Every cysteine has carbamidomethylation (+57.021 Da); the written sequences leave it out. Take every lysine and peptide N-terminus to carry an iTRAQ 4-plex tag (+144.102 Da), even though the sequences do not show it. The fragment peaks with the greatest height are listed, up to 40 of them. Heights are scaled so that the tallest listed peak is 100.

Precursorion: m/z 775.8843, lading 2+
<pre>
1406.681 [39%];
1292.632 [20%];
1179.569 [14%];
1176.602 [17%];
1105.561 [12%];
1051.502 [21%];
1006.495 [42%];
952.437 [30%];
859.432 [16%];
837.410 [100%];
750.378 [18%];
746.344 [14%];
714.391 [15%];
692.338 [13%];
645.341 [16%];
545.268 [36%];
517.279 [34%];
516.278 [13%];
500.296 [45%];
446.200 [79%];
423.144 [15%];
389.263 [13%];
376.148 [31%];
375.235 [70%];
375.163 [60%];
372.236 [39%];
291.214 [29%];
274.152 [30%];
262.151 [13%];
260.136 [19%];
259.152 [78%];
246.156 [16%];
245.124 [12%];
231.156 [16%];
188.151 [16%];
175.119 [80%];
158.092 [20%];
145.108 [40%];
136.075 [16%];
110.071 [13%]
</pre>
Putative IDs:
1) DDAVFLQNEAER (high, 99%)
Mods: only the fixed ones; Matched intensity: 37%; Taxon: Mus musculus; Order taken from the database: Q7-E11
What each peak is:
175.119 y1
746.344 y6
859.432 y7
1006.495 y8
1105.561 y9
1176.602 y10
260.136 b1
375.163 b2
446.200 b3
545.268 b4
692.338 b5
158.092 y1-17
145.108 cleaved tag

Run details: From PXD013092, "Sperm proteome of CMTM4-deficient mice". The sample under study is from Mus musculus. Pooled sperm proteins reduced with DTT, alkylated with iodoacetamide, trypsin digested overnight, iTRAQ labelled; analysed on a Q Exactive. Recorded for this sample: material: sperm; itraq mix: Cmtm4 knockout and wild type. The peptides come from proteins digested with trypsin. Analysis was carried out on Q Exactive.